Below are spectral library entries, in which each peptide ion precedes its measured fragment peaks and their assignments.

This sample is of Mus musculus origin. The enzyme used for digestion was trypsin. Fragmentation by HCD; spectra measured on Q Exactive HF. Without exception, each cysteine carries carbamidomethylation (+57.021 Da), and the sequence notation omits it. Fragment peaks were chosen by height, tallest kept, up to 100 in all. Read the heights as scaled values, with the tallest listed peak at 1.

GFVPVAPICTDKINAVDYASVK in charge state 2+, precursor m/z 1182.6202
120.08 <0.36> "imm(F)"; 129.10 <0.13> "y1-H2O"; 130.09 <0.08> "y1-NH3"; 131.40 <0.26>; 131.41 <0.15>; 136.08 <0.12> "imm(Y)"; 138.06 <0.05>; 141.10 <0.05>;
147.11 <0.22> "y1"; 155.08 <0.05>; 159.11 <0.06>; 169.10 <0.08>; 169.13 <1.00>; 175.12 <0.31>; 177.10 <0.56> "a2"; 183.15 <0.24>;
197.13 <0.96>; 205.10 <0.44> "b2"; 211.14 <0.14>; 214.16 <0.12>; 225.10 <0.07>; 246.18 <0.11> "y2"; 251.10 <0.08>; 259.14 <0.14>;
268.17 <0.90> "PVA internal"; 276.13 <0.12>; 279.10 <0.06>; 286.16 <0.05> "b3-H2O"; 295.66 <0.07>; 295.67 <0.07>; 296.20 <0.05> "VPV internal"; 299.17 <0.06> "INA internal";
302.15 <0.10>; 303.31 <0.10>; 304.17 <0.20> "b3"; 322.14 <0.05> "YAS internal"; 325.19 <0.08>; 330.18 <0.05>; 333.21 <0.25> "y3"; 341.15 <0.10>;
347.21 <0.05>; 358.21 <0.05>; 365.22 <0.09> "PVAP internal"; 371.18 <0.17> "PIC internal"; 373.22 <0.11> "a4"; 375.20 <0.08>; 377.11 <0.07> "CTD internal"; 401.22 <0.23> "b4";
404.25 <0.16> "y4"; 429.25 <0.05>; 442.21 <0.05> "APIC internal"; 444.26 <0.30>; 450.31 <0.06>; 472.22 <0.06> "PICT internal"; 472.26 <0.25>; 478.30 <0.10> "PVAPI internal";
500.29 <0.06> "b5"; 505.21 <0.07> "CTDK internal"; 543.33 <0.14> "a6"; 567.31 <0.40> "y5"; 571.32 <0.11> "b6"; 587.25 <0.19> "PICTD internal"; 604.28 <0.06>; 637.28 <0.05>;
665.28 <0.08>; 682.30 <0.05>; 682.34 <0.19> "y6"; 683.31 <0.06>; 715.35 <0.18> "PICTDK internal"; 750.37 <0.05>; 751.37 <0.07>; 778.36 <0.07>;
781.41 <0.09> "y7"; 792.89 <0.05>; 795.39 <0.07>; 796.39 <0.08>; 810.42 <0.10>; 828.43 <0.10>; 852.45 <0.12> "y8"; 892.45 <0.06>;
897.46 <0.24> "y16++"; 909.47 <0.06>; 932.98 <0.13> "y17++"; 942.48 <0.08>; 966.49 <0.29> "y9"; 982.50 <0.06>; 1013.51 <0.11>; 1031.04 <0.10> "y19++";
1079.57 <0.20> "y10"; 1112.58 <0.08>; 1164.64 <0.15>; 1165.63 <0.28>; 1207.67 <0.19> "y11"; 1227.61 <0.12>; 1322.69 <0.07> "y12"; 1423.75 <0.10> "y13";
1461.70 <0.06>; 1583.77 <0.11> "y14"; 1647.79 <0.06>; 1793.91 <0.28> "y16"
Probability: 99%

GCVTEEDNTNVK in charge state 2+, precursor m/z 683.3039
110.07 <0.06>; 110.11 <0.03>; 112.09 <0.03>; 114.28 <0.03>; 115.09 <0.04>; 115.88 <0.03>; 116.07 <0.03>; 120.08 <0.07>;
127.05 <0.06>; 128.11 <0.04>; 129.10 <0.14> "y1-H2O"; 130.09 <0.12> "y1-NH3"; 133.01 <0.03>; 133.04 <0.13> "imm(C(cam))"; 133.63 <0.03>; 136.08 <0.06>;
142.11 <0.03>; 147.11 <0.12> "y1"; 157.90 <0.03>; 158.09 <0.13>; 173.13 <0.07>; 175.12 <0.56>; 176.21 <0.03>; 178.05 <0.05>;
181.06 <0.03>; 184.01 <0.08>; 186.12 <0.07>; 190.06 <0.16> "a2"; 198.12 <0.05>; 199.07 <0.05>; 201.03 <0.34>; 201.12 <0.12>;
203.10 <0.04>; 211.32 <0.05>; 216.10 <0.10>; 218.06 <1.00> "b2"; 221.08 <0.03>; 226.12 <0.25>; 229.13 <0.04>; 231.10 <0.11>;
232.11 <0.05>; 245.13 <0.03>; 246.16 <0.03>; 246.18 <0.06> "y2"; 249.16 <0.04>; 262.09 <0.11>; 276.07 <0.05>; 290.08 <0.26>;
295.10 <0.03>; 303.31 <0.05>; 317.13 <0.10> "b3"; 339.13 <0.04>; 339.80 <0.03>; 343.20 <0.07> "y3-NH3"; 359.03 <0.05>; 360.14 <0.03> "TEE internal";
360.22 <0.12> "y3"; 363.78 <0.03>; 376.20 <0.08>; 377.20 <0.17>; 393.23 <0.13>; 394.23 <0.14>; 400.17 <0.06> "b4-H2O"; 401.10 <0.03>;
410.16 <0.03>; 418.18 <0.06> "b4"; 424.15 <0.04>; 428.19 <0.03>; 437.15 <0.14>; 438.15 <0.18>; 441.18 <0.05>; 442.16 <0.05>;
461.27 <0.13> "y4"; 469.29 <0.03>; 509.19 <0.04>; 544.24 <0.03>; 575.32 <0.11> "y5"; 592.29 <0.05>; 618.13 <0.03>; 648.27 <0.05>;
664.41 <0.03>; 665.29 <0.14>; 666.28 <0.31>; 673.32 <0.04> "y6-NH3"; 690.34 <0.16> "y6"; 772.32 <0.03>; 786.29 <0.04>; 801.38 <0.04> "y7-H2O";
819.39 <0.26> "y7"; 889.45 <0.05>; 930.42 <0.06> "y8-H2O"; 931.41 <0.05> "y8-NH3"; 948.43 <0.21> "y8"; 969.50 <0.03>; 977.45 <0.03>; 1031.46 <0.07> "y9-H2O";
1049.48 <0.46> "y9"; 1148.54 <0.09> "y10"; 1214.73 <0.03>
Probability: 99%

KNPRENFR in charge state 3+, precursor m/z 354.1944
110.07 <1.00>; 110.10 <0.02>; 111.06 <0.02>; 112.09 <0.04> "imm(R-NH3)"; 114.10 <0.02>; 115.09 <0.03>; 116.07 <0.04>; 122.07 <0.05>;
129.07 <0.03>; 129.10 <0.18>; 130.10 <0.03>; 136.09 <0.03>; 138.07 <0.03>; 140.08 <0.03>; 148.09 <0.04>; 150.07 <0.03>;
151.09 <0.02>; 155.09 <0.05>; 156.08 <0.05>; 156.59 <0.10>; 157.11 <0.04> "y1-H2O"; 158.09 <0.10> "y1-NH3"; 166.06 <0.05>; 167.09 <0.08>;
174.59 <0.02>; 175.12 <0.65> "y1"; 176.08 <0.03>; 177.08 <0.03>; 178.06 <0.07>; 180.11 <0.02>; 181.11 <0.04>; 189.09 <0.03>;
192.08 <0.05>; 192.11 <0.03>; 193.11 <0.25>; 195.09 <0.13>; 197.13 <0.04>; 198.12 <0.03>; 199.07 <0.02>; 204.08 <0.02>;
205.11 <0.03>; 206.10 <0.02>; 209.10 <0.18>; 217.08 <0.03>; 221.10 <0.22>; 222.09 <0.04>; 226.12 <0.02> "b2-NH3"; 230.10 <0.04>;
232.12 <0.02>; 235.12 <0.02>; 239.11 <0.17>; 246.63 <0.03>; 248.15 <0.04>; 249.13 <0.02>; 252.15 <0.08>; 260.14 <0.03>;
266.13 <0.03>; 266.16 <0.04>; 267.00 <0.02>; 268.98 <0.02>; 269.14 <0.02>; 275.16 <0.05>; 277.14 <0.04>; 278.13 <0.04>;
283.14 <0.02> "y4++"; 285.01 <0.32>; 288.15 <0.05>; 292.10 <0.16>; 292.14 <0.03>; 294.17 <0.06>; 295.15 <0.08>; 304.16 <0.03>;
306.16 <0.04>; 306.18 <0.02>; 310.11 <0.08>; 312.18 <0.38>; 316.68 <0.03>; 317.17 <0.04>; 318.12 <0.13>; 322.19 <0.02> "y2";
325.69 <0.03>; 331.19 <0.02>; 332.17 <0.03>; 336.13 <0.06>; 348.18 <0.03>; 349.20 <0.04>; 350.18 <0.02>; 366.19 <0.06>;
383.22 <0.76>; 393.20 <0.03>; 436.23 <0.03> "y3"; 496.30 <0.16> "b4"; 504.22 <0.02>; 522.23 <0.03>; 547.26 <0.03> "y4-H2O"; 565.27 <0.05> "y4";
607.33 <0.05> "b5-H2O"; 625.34 <0.05> "b5"; 694.36 <0.05>; 712.38 <0.09>
Probability: 95%

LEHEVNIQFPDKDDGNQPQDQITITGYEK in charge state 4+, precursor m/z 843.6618
110.07 <0.31> "imm(H)"; 115.09 <0.21>; 120.08 <0.43> "imm(F)"; 129.10 <0.30> "y1-H2O"; 130.09 <0.09> "y1-NH3"; 133.04 <0.09>; 133.06 <0.07>; 136.08 <0.34> "imm(Y)";
141.10 <0.06>; 147.11 <0.20> "y1"; 169.13 <0.07>; 175.12 <0.09>; 187.14 <0.08>; 193.10 <0.11> "GY-CO internal"; 197.13 <0.07>; 201.12 <0.07>;
209.09 <0.10>; 209.80 <0.11>; 215.14 <0.13> "a2"; 221.09 <0.08> "GY internal"; 226.08 <0.11>; 226.12 <0.46> "QP internal"; 227.07 <0.08>; 227.10 <0.06>;
231.11 <0.07>; 235.12 <0.10>; 240.13 <0.08>; 242.15 <0.07> "IQ internal"; 244.09 <0.17> "QD internal"; 244.17 <0.14>; 247.11 <0.10>; 258.15 <0.19> "y2-H2O";
267.11 <0.17> "EH internal"; 275.10 <0.09>; 276.16 <0.20> "y2"; 287.10 <0.25> "DGN internal"; 303.31 <0.17>; 315.75 <0.06>; 324.12 <0.09>; 326.17 <0.06>;
337.15 <0.07>; 341.15 <0.41> "PQD internal"; 341.18 <0.10> "PDK internal"; 358.17 <0.17>; 380.19 <0.22> "b3"; 423.19 <0.06>; 426.74 <0.07>; 439.22 <0.14> "y3";
446.20 <0.09>; 452.18 <0.10>; 469.21 <0.24> "QPQD internal"; 480.22 <0.09> "HEVN internal"; 496.24 <0.22> "y4"; 509.24 <0.37> "b4"; 536.27 <0.07>; 571.24 <0.10> "PDKDD internal";
580.31 <0.07> "a5"; 597.29 <0.59> "y5"; 608.31 <0.39> "b5"; 641.25 <0.06>; 665.33 <0.13>; 695.93 <0.06>; 705.32 <0.07> "b6-NH3"; 710.37 <0.23> "y6";
721.36 <0.07>; 722.35 <0.69> "b6"; 733.32 <0.07>; 742.30 <0.20>; 759.33 <0.12>; 807.43 <0.08> "a7"; 811.42 <1.00> "y7"; 835.43 <0.41> "b7";
836.31 <0.08>; 853.34 <0.17>; 868.43 <0.09>; 869.90 <0.07>; 870.36 <0.41>; 872.35 <0.07>; 889.36 <0.08>; 906.39 <0.09>;
924.50 <0.30> "y8"; 934.95 <0.09>; 946.47 <0.07> "b8-NH3"; 963.49 <0.37> "b8"; 1000.40 <0.12>; 1017.43 <0.11>; 1035.54 <0.16> "y9-NH3"; 1052.57 <0.13> "y9";
1082.56 <0.07> "a9"; 1093.54 <0.09> "b9-NH3"; 1110.56 <0.31> "b9"; 1122.57 <0.17>; 1167.59 <0.46> "y10"; 1186.93 <0.07>; 1278.62 <0.09> "y11-NH3"; 1295.64 <0.09> "y11";
1392.70 <0.16> "y12"; 1456.16 <0.07>; 1586.74 <0.07>; 2609.41 <0.07>
Probability: 99%

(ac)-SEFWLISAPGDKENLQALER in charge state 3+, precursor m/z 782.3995
110.07 <0.09>; 120.08 <1.00> "imm(F)"; 127.13 <0.04>; 128.13 <0.07>; 129.10 <0.18>; 130.05 <0.14> "b1"; 130.07 <0.04>; 130.09 <0.06>;
132.14 <0.04>; 132.15 <0.04>; 134.15 <0.05>; 136.08 <0.22>; 147.11 <0.08>; 158.09 <0.04> "y1-NH3"; 159.08 <0.07>; 159.09 <0.23> "imm(W)";
167.08 <0.05>; 169.13 <0.04>; 170.09 <0.07>; 175.12 <0.34> "y1"; 183.11 <0.10>; 183.15 <0.07>; 185.13 <0.04>; 187.07 <0.12>;
197.13 <0.04>; 199.07 <0.07>; 199.18 <0.08>; 201.12 <0.08>; 211.14 <0.06>; 212.10 <0.06>; 213.09 <0.05>; 218.10 <0.06>;
225.10 <0.04>; 226.12 <0.08> "APG internal"; 227.10 <0.07>; 227.18 <0.07>; 228.13 <0.04>; 229.12 <0.05>; 233.17 <0.09>; 240.13 <0.04>;
241.08 <0.28> "b2-H2O"; 242.15 <0.04>; 244.09 <0.04>; 244.13 <0.05>; 246.09 <0.06>; 254.15 <0.05>; 258.15 <0.05>; 259.09 <0.09> "b2";
261.16 <0.06>; 268.13 <0.04>; 269.09 <0.05>; 270.11 <0.14> "PGD internal"; 272.18 <0.08>; 283.14 <0.04>; 289.12 <0.09>; 294.18 <0.07>;
300.17 <0.07>; 303.30 <0.04>; 303.32 <0.05>; 325.19 <0.07>; 334.14 <0.18>; 334.16 <0.04>; 339.20 <0.07>; 341.15 <0.06> "APGD internal";
358.16 <0.05>; 359.18 <0.10>; 378.17 <0.11> "a3"; 398.20 <0.07> "PGDK internal"; 406.16 <0.36> "b3"; 417.25 <0.04> "y3"; 451.32 <0.04>; 488.28 <0.06> "y4";
509.24 <0.04>; 548.37 <0.07>; 592.24 <0.18> "b4"; 616.34 <0.10> "y5"; 685.36 <0.20> "y12++"; 715.31 <0.15>; 720.88 <0.04> "y13++"; 721.38 <0.06> "y13++ isotope";
729.43 <0.06> "y6"; 764.39 <0.05> "y14++"; 828.39 <0.16>; 843.47 <0.13> "y7"; 877.98 <0.04>; 972.51 <0.13> "y8"; 975.46 <0.16>; 975.52 <0.04>;
1062.49 <0.12>; 1069.59 <0.06>; 1070.59 <0.07>; 1100.61 <0.06> "y9"; 1101.50 <0.05>; 1101.61 <0.07> "y9 isotope"; 1119.51 <0.56>; 1232.60 <0.13>;
1272.66 <0.08> "y11"; 1363.77 <0.04>; 1369.71 <0.09> "y12"; 1370.71 <0.10> "y12 isotope"
Probability: 99%